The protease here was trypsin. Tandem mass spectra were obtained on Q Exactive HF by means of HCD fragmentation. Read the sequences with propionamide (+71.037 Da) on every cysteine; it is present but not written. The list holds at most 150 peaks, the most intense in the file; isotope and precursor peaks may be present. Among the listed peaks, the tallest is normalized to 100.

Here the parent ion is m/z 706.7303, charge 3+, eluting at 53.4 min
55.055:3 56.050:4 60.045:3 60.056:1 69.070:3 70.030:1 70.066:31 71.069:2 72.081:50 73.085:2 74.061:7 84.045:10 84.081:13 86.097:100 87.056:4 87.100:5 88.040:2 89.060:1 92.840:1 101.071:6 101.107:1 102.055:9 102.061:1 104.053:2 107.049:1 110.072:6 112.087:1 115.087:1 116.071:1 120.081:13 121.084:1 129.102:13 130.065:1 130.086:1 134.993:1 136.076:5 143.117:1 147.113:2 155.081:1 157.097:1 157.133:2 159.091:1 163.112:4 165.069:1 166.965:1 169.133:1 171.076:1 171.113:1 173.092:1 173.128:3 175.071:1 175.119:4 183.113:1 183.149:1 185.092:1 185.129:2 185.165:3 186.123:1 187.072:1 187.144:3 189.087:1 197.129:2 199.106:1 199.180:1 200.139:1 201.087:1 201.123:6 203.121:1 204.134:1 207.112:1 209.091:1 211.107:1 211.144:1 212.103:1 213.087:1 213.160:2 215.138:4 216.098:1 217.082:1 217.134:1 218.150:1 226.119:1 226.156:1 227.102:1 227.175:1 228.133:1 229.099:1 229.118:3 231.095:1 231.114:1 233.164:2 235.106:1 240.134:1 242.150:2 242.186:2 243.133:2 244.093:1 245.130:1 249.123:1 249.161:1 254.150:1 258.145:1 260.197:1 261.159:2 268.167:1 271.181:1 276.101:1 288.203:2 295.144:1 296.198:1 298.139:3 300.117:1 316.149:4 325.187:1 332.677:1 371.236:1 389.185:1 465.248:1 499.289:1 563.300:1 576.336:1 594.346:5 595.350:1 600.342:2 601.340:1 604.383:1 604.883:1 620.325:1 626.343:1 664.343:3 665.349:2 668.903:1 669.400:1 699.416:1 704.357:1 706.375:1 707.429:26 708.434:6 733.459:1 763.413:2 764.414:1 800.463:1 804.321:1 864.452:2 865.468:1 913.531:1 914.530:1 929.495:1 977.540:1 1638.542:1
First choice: LKEGITATDLVLTVTQM(+15.99)LR [90%]
Mods: oxidation on M17 | Formula: C92H164N24O30S | Mass error: -3.5 ppm | Intensity explained: 56% | Bonds covered: 8 of 18 | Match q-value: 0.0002 | Measured neutral mass: 2117.169 Da
Fragment annotation:
175.119,y1
288.203,y2
563.300,y4
664.343,y5
332.677,y5(2+)
763.413,y6
977.540,y8
626.343,y17(3+)
242.186,b2
929.495,b9
465.248,b9(2+)
600.342,y5-CH4SO
699.416,y6-CH4SO
800.463,y7-CH4SO
143.117,internal-GI-CO
155.081,internal-TA-H2O
171.113,internal-GI
173.092,internal-TA
173.128,internal-TV-CO
183.113,internal-TV-H2O
185.165,internal-LV-CO
187.072,internal-EG
187.144,internal-IT-CO
189.087,internal-TD-CO
197.129,internal-IT-H2O
201.123,internal-TV
213.160,internal-LV
215.138,internal-IT
217.082,internal-TD
229.118,internal-DL
240.134,internal-KE-H2O
258.145,internal-KE
276.101,internal-QM(+15.99)
389.185,internal-QM(+15.99)L
72.081,immonium V
74.061,immonium T
84.045,immonium E-H2O
84.081,immonium K-NH3
86.097,immonium L/I
88.040,immonium D
101.071,immonium Q
101.107,immonium K
102.055,immonium E
104.053,immonium M
112.087,immonium R-NH3
73.085,immonium V 13C
87.100,immonium L/I 13C
601.340,y5-CH4SO 13C
665.349,y5 13C
764.414,y6 13C